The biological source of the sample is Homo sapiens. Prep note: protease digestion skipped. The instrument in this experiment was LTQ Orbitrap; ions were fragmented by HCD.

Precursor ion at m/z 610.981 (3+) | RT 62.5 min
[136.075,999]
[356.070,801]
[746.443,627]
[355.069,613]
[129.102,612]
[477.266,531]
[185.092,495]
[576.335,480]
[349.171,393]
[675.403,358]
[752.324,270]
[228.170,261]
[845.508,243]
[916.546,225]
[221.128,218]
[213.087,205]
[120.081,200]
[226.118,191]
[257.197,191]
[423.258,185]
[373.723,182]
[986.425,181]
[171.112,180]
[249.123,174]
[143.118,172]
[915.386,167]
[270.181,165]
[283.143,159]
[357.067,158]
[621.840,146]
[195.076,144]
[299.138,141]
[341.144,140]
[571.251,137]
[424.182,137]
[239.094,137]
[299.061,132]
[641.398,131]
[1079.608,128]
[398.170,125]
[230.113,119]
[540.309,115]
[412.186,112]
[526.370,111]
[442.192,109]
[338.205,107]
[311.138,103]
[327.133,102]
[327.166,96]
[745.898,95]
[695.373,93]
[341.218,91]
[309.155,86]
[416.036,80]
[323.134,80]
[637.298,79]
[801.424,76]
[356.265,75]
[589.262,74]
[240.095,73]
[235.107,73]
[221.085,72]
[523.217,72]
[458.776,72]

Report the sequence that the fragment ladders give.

Precursor (3+) at m/z 610.981: neutral mass 1829.921 Da.

y ladder as read from the C-terminus, with water plus a proton (19.018) as the base:
y? 349.171: +330.153 = a stretch of undetermined residues
y? 477.266: +128.095 = K
y? 576.335: +99.069 = V
y? 675.403: +99.068 = V
y? 746.443: +71.040 = A
y? 845.508: +99.065 = V
y? 916.546: +71.038 = A
y? 1079.608: +163.062 = Y
Subtract the last y ion from the whole peptide (MH+): 751.32 = a stretch of undetermined residues

b series, read from the N-terminus, starting from a proton (1.007):
b2 213.087: +212.080 = perhaps D + P (order unknown)
b3 341.144: +128.057 = Q
b4 442.192: +101.048 = T
b5 589.262: +147.070 = F
b6 752.324: +163.062 = Y
b7 915.386: +163.062 = Y
b8 986.425: +71.039 = A

Reading, N- to C-terminus: {212.080}QTFYYAVAVVK{330.153} (unresolved stretches are given as masses).

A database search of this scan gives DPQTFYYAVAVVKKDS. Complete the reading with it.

Gap 212.080 -> DP (212.080)
Gap 330.153 -> KDS (330.154)
Whole peptide: calculated 1829.920 Da, measured 1829.921.

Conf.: 99%
Identified fragments: 120.081 = imm F, 136.075 = imm Y, 143.118 = internal AV-CO, 171.112 = internal AV, 185.092 = a2, 195.076 = b2-H2O, 213.087 = b2, 221.128 = internal TF-CO, 226.118 = internal PQ, 228.170 = internal VK, 230.113 = internal QT, 235.107 = internal YA, 249.123 = internal TF, 257.197 = internal KK, 270.181 = internal VAV, 283.143 = internal FY-CO, 299.138 = internal YY-CO, 309.155 = internal PQT-H2O, 311.138 = internal FY, 323.134 = b3-H2O, 327.133 = internal YY, 327.166 = internal PQT, 338.205 = y6++, 341.144 = b3, 341.218 = internal AVAV, 349.171 = y3, 356.265 = internal VKK, 373.723 = y7++, 398.170 = internal YYA, 412.186 = internal TFY, 423.258 = y8++, 424.182 = b4-H2O, 442.192 = b4, 458.776 = y9++, 477.266 = y4, 540.309 = y10++, 571.251 = b5-H2O, 576.335 = y5, 589.262 = b5, 621.840 = y11++, 637.298 = internal PQTFY, 675.403 = y6, 695.373 = y12++, 745.898 = y13++, 746.443 = y7, 752.324 = b6, 845.508 = y8, 915.386 = b7, 916.546 = y9, 986.425 = b8, 1079.608 = y10